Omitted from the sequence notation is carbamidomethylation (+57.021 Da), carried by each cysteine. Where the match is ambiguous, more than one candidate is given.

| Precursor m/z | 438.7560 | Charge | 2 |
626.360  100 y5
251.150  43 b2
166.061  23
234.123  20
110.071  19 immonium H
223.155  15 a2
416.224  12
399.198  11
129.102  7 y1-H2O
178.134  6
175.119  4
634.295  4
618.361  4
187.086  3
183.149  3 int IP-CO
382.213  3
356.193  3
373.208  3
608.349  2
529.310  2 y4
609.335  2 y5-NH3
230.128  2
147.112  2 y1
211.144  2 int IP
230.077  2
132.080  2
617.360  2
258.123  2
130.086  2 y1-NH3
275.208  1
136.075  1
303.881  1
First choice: HIPPWVK (likely, 75%)

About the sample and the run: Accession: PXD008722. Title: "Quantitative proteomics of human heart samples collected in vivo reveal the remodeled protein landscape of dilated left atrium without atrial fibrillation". The origin of the sample is Homo sapiens. Recorded for this sample: material: right atrium biopsy; clinical group: mitral valve regurgitation; fraction: 3. Cleaved with trypsin. Measured on Q Exactive (HCD).